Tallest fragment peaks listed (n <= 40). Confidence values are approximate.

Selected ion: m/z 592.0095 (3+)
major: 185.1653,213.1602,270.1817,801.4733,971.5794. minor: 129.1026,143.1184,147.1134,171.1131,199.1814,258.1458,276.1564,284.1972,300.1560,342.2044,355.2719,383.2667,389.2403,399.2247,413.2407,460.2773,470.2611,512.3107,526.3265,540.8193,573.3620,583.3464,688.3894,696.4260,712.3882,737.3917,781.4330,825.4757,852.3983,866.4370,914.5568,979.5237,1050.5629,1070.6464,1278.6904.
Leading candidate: LVGLLDLALEKD[Carbamidomethyl]YVR - 0.35 or LVGLLDLALEK[Carbamidomethyl]DYVR - 0.35
These differ only in where the modification sits.
Interpreted peaks for the leading candidate:
ion	m/z
y5	737.39
y6	866.44
y7	979.52
y8	1050.56
y13++	781.43
b2	213.16
b3	270.18
b4	383.27
a2	185.17
a4	355.27
int GL-CO	143.12
int GL	171.11
int EK	258.15
int GLL	284.20
int DLA	300.16
int LLD	342.20
int GLLD	399.22
int LDLA	413.24

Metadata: The material is from Danio rerio. The sample: material: gastrointestinal tract. Proteins were digested with trypsin. MS instrument: Q Exactive HF | fragmentation: HCD.